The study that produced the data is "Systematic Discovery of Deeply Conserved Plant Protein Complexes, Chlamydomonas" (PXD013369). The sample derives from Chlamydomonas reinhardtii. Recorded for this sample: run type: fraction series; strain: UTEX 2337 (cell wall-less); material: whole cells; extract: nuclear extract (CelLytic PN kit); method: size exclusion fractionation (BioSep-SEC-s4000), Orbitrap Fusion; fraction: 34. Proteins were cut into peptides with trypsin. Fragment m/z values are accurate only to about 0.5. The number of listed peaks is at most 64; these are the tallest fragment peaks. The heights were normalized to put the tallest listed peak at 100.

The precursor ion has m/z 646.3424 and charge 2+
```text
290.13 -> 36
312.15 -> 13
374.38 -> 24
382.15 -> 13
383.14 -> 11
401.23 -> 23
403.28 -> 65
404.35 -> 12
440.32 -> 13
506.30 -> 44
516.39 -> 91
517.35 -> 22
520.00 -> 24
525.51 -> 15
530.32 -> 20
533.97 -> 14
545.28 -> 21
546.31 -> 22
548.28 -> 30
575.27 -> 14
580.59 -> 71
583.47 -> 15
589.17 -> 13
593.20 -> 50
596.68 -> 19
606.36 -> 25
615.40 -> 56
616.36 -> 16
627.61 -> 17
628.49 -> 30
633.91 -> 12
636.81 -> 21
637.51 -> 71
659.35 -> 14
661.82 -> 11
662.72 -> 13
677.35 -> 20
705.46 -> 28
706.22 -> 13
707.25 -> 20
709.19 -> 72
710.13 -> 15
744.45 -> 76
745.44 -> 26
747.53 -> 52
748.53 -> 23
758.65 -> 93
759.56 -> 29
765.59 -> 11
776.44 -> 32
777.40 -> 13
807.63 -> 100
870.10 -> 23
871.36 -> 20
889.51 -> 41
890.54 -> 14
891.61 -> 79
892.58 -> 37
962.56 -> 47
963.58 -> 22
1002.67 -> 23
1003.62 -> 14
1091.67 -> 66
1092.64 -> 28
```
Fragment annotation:
| m/z | ion |
|---|---|
| 290.13 | y2 +DR |
| 403.28 | y3 +L |
| 516.39 | y4 +I |
| 615.40 | y5 +V |
| 744.45 | y6 +Q[Deamidated] |
| 891.61 | y7 +F |
| 962.56 | y8 +A |
| 1091.67 | y9 +E |
| 546.31 | y9^2 |
| 401.23 | b4 |
| 548.28 | b5 +F |
| 677.35 | b6 +Q[Deamidated] |
| 776.44 | b7 +V |
| 889.51 | b8 +I |
| 1002.67 | b9 +L |
| 312.15 | b3-H2O |
| 530.32 | b5-H2O |
| 659.35 | b6-H2O |
| 637.51 | precursor-H2O^2 |
| 404.35 | y3+i |
| 517.35 | y4+i |
| 616.36 | y5+i |
| 745.44 | y6+i |
| 777.40 | b7+i |
| 890.54 | b8+i |
| 892.58 | y7+i |
| 963.58 | y8+i |
| 1003.62 | b9+i |
| 1092.64 | y9+i |
Peptide: VTEAFQ[Deamidated]VILDR
Assignment confidence: 0.99
Mass error: -9.1 ppm
Cleavages seen: 8 of 10
Protein's organism: Chlamydomonas reinhardtii
Measured neutral mass: 1290.670 Da